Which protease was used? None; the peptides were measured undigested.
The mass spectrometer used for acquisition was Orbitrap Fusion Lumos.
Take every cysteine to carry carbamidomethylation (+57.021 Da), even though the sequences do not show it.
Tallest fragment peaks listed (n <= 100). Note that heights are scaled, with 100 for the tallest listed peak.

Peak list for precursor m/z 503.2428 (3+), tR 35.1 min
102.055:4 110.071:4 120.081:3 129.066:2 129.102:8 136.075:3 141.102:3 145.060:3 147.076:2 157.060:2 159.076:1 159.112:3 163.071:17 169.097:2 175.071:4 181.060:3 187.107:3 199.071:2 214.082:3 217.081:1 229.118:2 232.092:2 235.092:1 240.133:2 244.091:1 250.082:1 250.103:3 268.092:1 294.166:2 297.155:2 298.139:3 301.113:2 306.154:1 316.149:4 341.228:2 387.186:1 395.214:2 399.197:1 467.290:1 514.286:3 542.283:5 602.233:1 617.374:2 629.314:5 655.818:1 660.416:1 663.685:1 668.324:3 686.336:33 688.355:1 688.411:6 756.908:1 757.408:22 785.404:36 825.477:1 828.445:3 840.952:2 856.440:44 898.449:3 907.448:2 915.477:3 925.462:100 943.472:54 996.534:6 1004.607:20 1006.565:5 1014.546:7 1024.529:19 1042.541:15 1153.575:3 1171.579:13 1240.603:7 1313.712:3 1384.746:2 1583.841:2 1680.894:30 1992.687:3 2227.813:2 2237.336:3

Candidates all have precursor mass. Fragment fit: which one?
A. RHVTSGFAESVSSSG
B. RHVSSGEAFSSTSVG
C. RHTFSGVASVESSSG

RHTFSGVASVESSSG, labeled C. Matching b and y ions: 6 for A, 1 for B and 12 for C.

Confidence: 99%
Assignments: imm E at 102.055, imm H at 110.071, imm F at 120.081, y2-18 at 145.060, internal SS-28 at 147.076, internal SS-18 at 157.060, internal AS at 159.076, internal SV-28 at 159.112, y2 at 163.071, internal SV-18 at 169.097, internal SS at 175.071, internal SV at 187.107, internal ES-18 at 199.071, internal ES at 217.081, internal VE at 229.118, y3-18 at 232.092, y3 at 250.103, b2 at 294.166, internal SVE-18 at 298.139, b5-18^2+ at 306.154, internal SVE at 316.149, internal ASVE at 387.186, b3 at 395.214, a4 at 514.286, b4 at 542.283, b5 at 629.314, b6-18 at 668.324, b6 at 686.336, a7 at 757.408, b7 at 785.404, a8 at 828.445, b8 at 856.440, a9 at 915.477, b9-18 at 925.462, b9 at 943.472, a10 at 1014.546, b10-18 at 1024.529, b10 at 1042.541, b11-18 at 1153.575, b11 at 1171.579, b12-18 at 1240.603